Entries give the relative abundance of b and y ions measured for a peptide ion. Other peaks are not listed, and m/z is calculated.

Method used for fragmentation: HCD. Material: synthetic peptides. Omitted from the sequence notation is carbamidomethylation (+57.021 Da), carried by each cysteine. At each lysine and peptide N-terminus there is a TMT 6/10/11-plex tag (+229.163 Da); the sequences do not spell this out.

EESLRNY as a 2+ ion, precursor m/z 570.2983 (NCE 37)
182.081 29 y1
296.124 10 y2
359.213 22 b1
422.740 59 b5++
452.225 6 y3
479.761 20 b6++
488.255 52 b2
565.309 6 y4
575.287 100 b3
652.341 27 y5
688.371 53 b4
781.384 33 y6
844.473 9 b5

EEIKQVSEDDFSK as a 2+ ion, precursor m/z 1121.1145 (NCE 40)
359.213 36 b1
376.276 61 y1
463.308 36 y2
488.255 100 b2
601.339 36 b3
610.376 84 y3
701.403 4 b8++
725.403 48 y4
758.917 5 b9++
816.430 10 b10++
820.948 11 y10++
840.430 16 y5
877.490 4 y11++
942.012 9 y12++
958.597 55 b4
969.473 12 y6
1056.505 35 y7
1086.656 65 b5
1155.573 21 y8
1185.724 28 b6
1272.756 7 b7
1283.632 14 y9
1401.799 8 b8
1516.826 10 b9
1631.853 15 b10

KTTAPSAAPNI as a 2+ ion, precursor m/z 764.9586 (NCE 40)
246.145 43 y2
343.198 76 y3
414.235 6 y4
479.310 9 b5++
522.826 100 b6++
558.345 86 b7++
587.428 30 b1
593.863 44 b8++
688.476 20 b2
789.523 32 b3
860.561 52 b4
1044.645 23 b6
1115.682 33 b7
1186.720 13 b8

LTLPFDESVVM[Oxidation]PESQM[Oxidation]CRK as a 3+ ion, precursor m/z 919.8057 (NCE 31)
343.254 40 b1
376.276 20 y1
444.302 40 b2
527.770 20 y6++
557.386 100 b3
640.818 20 y8++
801.507 10 b5
916.534 50 b6
921.441 20 y13++
1045.577 10 b7
1101.016 40 y16++
1132.609 20 b8
1208.081 10 y18++
1231.677 20 b9
1280.629 30 y8
1330.746 20 b10

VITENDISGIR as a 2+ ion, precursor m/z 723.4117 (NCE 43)
175.119 85 y1
288.203 8 y2
329.239 100 b1
345.224 13 y3
432.257 13 y4
442.323 42 b2
543.370 17 b3
545.341 69 y5
660.367 4 y6
672.413 15 b4
774.410 9 y7
786.456 6 b5
901.483 29 b6
903.453 4 y8
1004.501 6 y9
1014.567 1 b7
1101.599 1 b8
1117.585 7 y10
1158.620 1 b9